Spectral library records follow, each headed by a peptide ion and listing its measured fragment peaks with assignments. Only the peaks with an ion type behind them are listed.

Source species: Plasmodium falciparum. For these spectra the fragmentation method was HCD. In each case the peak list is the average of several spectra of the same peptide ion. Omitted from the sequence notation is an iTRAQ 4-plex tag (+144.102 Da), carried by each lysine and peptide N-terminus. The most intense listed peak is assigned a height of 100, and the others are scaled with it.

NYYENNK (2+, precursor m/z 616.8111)
(136.08 17%) "Y immonium"
(145.11 48%) "intact tag"
(259.15 18%) "b1"
(291.21 82%) "y1"
(388.23 24%) "y2-NH3"
(394.22 10%) "a2"
(405.26 56%) "y2"
(422.22 17%) "b2"
(502.27 19%) "y3-NH3"
(519.30 100%) "y3"
(557.28 27%) "a3"
(585.28 30%) "b3"
(608.30 93%) "parent-NH3++"
(630.33 30%) "y4-H2O"
(631.32 13%) "y4-NH3"
(632.33 7%) "y4-NH3 isotope"
(648.34 80%) "y4"
(714.32 26%) "b4"
(794.38 10%) "y5-NH3"
(811.41 70%) "y5"
(828.36 16%) "b5"
(957.44 9%) "y6-NH3"
(974.47 41%) "y6"
P(correct): 0.99

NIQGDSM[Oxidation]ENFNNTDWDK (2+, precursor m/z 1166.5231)
(101.07 7%) "Q immonium"
(102.06 7%) "E immonium"
(145.11 24%) "intact tag"
(259.15 41%) "b1"
(274.19 6%) "y1-NH3"
(291.22 100%) "y1"
(344.24 6%) "a2"
(372.24 21%) "b2"
(472.30 9%) "a3"
(500.30 19%) "b3"
(557.32 3%) "b4"
(592.32 37%) "y3"
(672.35 22%) "b5"
(707.35 12%) "y4"
(759.38 5%) "b6"
(808.40 7%) "y5"
(888.41 3%) "b7-H2O"
(922.44 6%) "y6"
(1036.48 8%) "y7"
(1085.51 3%) "b9-CH4SO"
(1134.52 6%) "parent-CH4SO++"
(1297.59 2%) "y9"
P(correct): 0.99

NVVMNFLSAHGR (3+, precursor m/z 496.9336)
(110.07 33%) "H immonium"
(145.11 17%) "intact tag"
(158.09 5%) "y1-NH3"
(175.12 20%) "y1"
(181.11 2%) "int AH-CO"
(185.10 12%) "y3++"
(195.09 8%) "int HG"
(201.12 3%) "int LS"
(209.10 8%) "int AH"
(215.11 3%) "y2-NH3"
(220.62 5%) "y4++"
(231.16 3%) "a1"
(232.14 15%) "y2"
(234.12 4%) "int NF-CO"
(246.09 5%) "int MN"
(259.15 29%) "b1"
(262.12 2%) "int NF"
(264.14 6%) "y5++"
(266.13 2%) "int AHG"
(278.13 7%) "int SAH-H2O"
(296.14 11%) "int SAH"
(320.68 2%) "y6++"
(330.23 11%) "a2"
(352.17 13%) "y3-NH3"
(353.16 3%) "int SAHG"
(358.22 60%) "b2"
(369.20 18%) "y3"
(423.21 3%) "y4-NH3"
(429.30 12%) "a3"
(440.24 20%) "y4"
(457.29 75%) "b3"
(509.26 4%) "y5-H2O"
(510.24 8%) "y5-NH3"
(527.27 100%) "y5"
(560.34 5%) "a4"
(588.33 29%) "b4"
(622.34 3%) "y6-H2O"
(623.33 3%) "y6-NH3"
(640.36 26%) "y6"
(674.38 4%) "a5"
(702.38 42%) "b5"
(787.42 5%) "y7"
(821.45 3%) "a6"
(849.44 8%) "b6"
(901.47 3%) "y8"
P(correct): 0.99

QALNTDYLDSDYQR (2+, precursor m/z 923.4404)
(136.08 23%) "Y immonium"
(145.11 18%) "intact tag"
(157.11 3%) "y1-H2O"
(158.09 7%) "y1-NH3"
(175.12 12%) "y1"
(245.17 6%) "a1"
(273.17 17%) "b1"
(279.10 2%) "int DY"
(286.15 3%) "y2-NH3"
(292.13 2%) "int YQ"
(316.21 2%) "a2"
(344.20 17%) "b2"
(429.29 19%) "a3"
(440.26 3%) "b3-NH3"
(449.21 4%) "y3-NH3"
(457.29 28%) "b3"
(466.24 100%) "y3"
(554.31 4%) "b4-NH3"
(564.24 2%) "y4-NH3"
(571.33 42%) "b4"
(581.27 7%) "y4"
(644.39 2%) "a5"
(654.37 8%) "b5-H2O"
(668.30 93%) "y5"
(672.38 6%) "b5"
(766.30 3%) "y6-NH3"
(770.38 8%) "b6-NH3"
(783.33 12%) "y6"
(787.41 29%) "b6"
(896.41 10%) "y7"
(914.43 6%) "parent-H2O++"
(914.93 21%) "parent-NH3++"
(950.47 6%) "b7"
(1059.47 13%) "y8"
(1174.50 2%) "y9"
P(correct): 0.99

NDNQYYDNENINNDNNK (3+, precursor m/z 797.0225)
(101.07 8%) "Q immonium"
(102.06 16%) "E immonium"
(136.08 75%) "Y immonium"
(145.11 30%) "intact tag"
(200.14 12%) "int NI-CO"
(201.10 5%) "int NN-CO"
(202.08 11%) "int DN-CO"
(216.10 17%) "int NE-CO"
(226.08 17%) "int NE-H2O"
(228.14 11%) "int NI"
(229.09 33%) "int NN"
(230.08 26%) "int DN"
(243.11 5%) "int NQ"
(244.09 20%) "int NE"
(259.15 17%) "b1"
(279.10 7%) "int YD"
(291.22 100%) "y1"
(341.11 7%) "int DNE-H2O"
(344.12 8%) "int NND"
(358.14 5%) "int DNQ"
(359.12 7%) "int DNE"
(374.18 13%) "b2"
(388.23 10%) "y2-NH3"
(393.14 4%) "int YDN"
(405.26 43%) "y2"
(502.28 12%) "y3-NH3"
(519.30 36%) "y3"
(616.28 61%) "b4"
(617.28 23%) "b4 isotope"
(634.33 19%) "y4"
(635.33 7%) "y4 isotope"
(731.35 7%) "y5-NH3"
(748.38 24%) "y5"
(751.35 13%) "a5"
(762.33 10%) "b5-NH3"
(779.35 46%) "b5"
(845.39 17%) "y6-NH3"
(862.42 33%) "y6"
(942.41 17%) "b6"
(975.50 5%) "y7"
(1057.44 15%) "b7"
(1089.55 4%) "y8"
(1090.55 4%) "y8 isotope"
P(correct): 0.99

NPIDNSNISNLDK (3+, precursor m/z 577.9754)
(145.11 25%) "intact tag"
(173.13 1%) "int IS-CO"
(174.09 1%) "int NS-CO"
(183.11 2%) "int IS-H2O"
(184.07 2%) "int NS-H2O"
(200.14 5%) "int NI-CO"
(201.12 3%) "int IS"
(202.08 7%) "int NS"
(228.14 2%) "int NI"
(230.08 4%) "int DN"
(231.16 2%) "a1"
(259.15 14%) "b1"
(291.22 100%) "y1"
(315.17 1%) "int SNI"
(326.17 2%) "int PID"
(356.21 3%) "b2"
(388.23 2%) "y2-H2O"
(406.25 34%) "y2"
(440.22 1%) "int PIDN"
(441.30 3%) "a3"
(469.29 14%) "b3"
(519.33 21%) "y3"
(584.32 15%) "b4"
(616.35 3%) "y4-NH3"
(633.37 9%) "y4"
(641.29 2%) "int PIDNSN"
(698.36 8%) "b5"
(702.40 1%) "y5-H2O"
(703.38 4%) "y5-NH3"
(720.41 19%) "y5"
(767.39 5%) "b6-H2O"
(785.40 4%) "b6"
(833.49 2%) "y6"
(871.45 1%) "a7"
(881.43 2%) "b7-H2O"
(882.42 2%) "b7-NH3"
(899.44 13%) "b7"
P(correct): 0.99